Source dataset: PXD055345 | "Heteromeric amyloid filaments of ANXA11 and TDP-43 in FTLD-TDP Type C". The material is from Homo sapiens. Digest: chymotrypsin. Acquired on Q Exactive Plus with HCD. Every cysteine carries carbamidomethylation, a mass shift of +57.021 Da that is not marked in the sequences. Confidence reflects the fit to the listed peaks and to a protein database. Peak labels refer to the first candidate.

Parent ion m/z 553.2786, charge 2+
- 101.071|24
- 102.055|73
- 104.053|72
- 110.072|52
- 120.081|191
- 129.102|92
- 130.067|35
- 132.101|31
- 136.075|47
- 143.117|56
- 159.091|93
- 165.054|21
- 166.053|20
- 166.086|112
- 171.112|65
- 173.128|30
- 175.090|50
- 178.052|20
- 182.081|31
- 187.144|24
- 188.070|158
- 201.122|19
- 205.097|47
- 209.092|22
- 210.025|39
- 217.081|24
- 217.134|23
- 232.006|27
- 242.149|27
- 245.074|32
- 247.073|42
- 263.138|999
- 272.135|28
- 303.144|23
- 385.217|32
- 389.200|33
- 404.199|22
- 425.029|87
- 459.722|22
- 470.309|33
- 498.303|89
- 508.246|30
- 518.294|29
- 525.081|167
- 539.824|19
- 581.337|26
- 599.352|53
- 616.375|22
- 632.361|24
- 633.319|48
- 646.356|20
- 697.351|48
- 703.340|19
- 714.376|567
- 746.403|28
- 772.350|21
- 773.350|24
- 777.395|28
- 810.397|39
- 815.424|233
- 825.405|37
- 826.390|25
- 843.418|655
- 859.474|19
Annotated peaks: y2 = 263.138 | b7 = 843.418 | b6 = 714.376 | a7 = 815.424 | F immonium = 120.081 | y1 = 166.086 | b4 = 498.303 | E immonium = 102.055 | b5 = 599.352 | b6-NH3 = 697.351 | b7-H2O = 825.405 | a4 = 470.309 | b3 = 385.217 | DE internal = 245.074 | b2 = 272.135 | b5-H2O = 581.337 | b7-NH3 = 826.390 | TD internal = 217.081
Proposed peptide: RDLLTDEPF
Chance of being right: 0.99
Alternative assignments: none found
Calculated mass: 1104.5451 Da
Bond coverage: 7 of 8
Species: Homo sapiens
Measured neutral mass: 1104.543 Da
Order not fixed by the main ion series: R1-D2